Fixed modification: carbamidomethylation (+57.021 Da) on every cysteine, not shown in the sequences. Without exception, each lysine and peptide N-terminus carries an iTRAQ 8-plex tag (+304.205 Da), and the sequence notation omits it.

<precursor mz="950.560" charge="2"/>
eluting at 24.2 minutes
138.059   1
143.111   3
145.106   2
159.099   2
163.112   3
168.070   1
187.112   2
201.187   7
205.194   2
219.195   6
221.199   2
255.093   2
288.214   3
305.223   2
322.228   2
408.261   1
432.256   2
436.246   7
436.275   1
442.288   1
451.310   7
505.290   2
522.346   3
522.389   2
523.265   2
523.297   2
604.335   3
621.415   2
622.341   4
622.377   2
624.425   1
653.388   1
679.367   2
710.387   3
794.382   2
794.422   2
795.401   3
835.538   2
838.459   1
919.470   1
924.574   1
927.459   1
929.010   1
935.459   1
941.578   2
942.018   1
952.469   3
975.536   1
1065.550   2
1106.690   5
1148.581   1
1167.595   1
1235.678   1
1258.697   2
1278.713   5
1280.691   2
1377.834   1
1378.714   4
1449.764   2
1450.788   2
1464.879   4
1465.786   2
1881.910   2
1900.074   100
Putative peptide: MSVGDGTLTIVAK
Est. probability: 99%
Chemical formula: C69[13C]14H146N20[15N]2O25S | Intensity explained: 63%
Fragment annotation:
mz,ion
1900.074,p
451.310,y1
436.246,b1
1106.690,y8
1378.714,b11
622.341,b3
1464.879,y12
952.469,b7
604.335,b3-H2O
522.346,y2
621.415,y3
1065.550,b8
794.382,b5
835.538,y5
1449.764,b12
679.367,b4
408.261,a1
1377.834,y11
1148.581,b9-H2O
942.018,p-NH3²⁺

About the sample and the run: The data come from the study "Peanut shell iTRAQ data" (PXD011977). Taxonomy: Arachis hypogaea. Proteolytic enzyme: trypsin. Mass spectrometer used: TripleTOF 5600.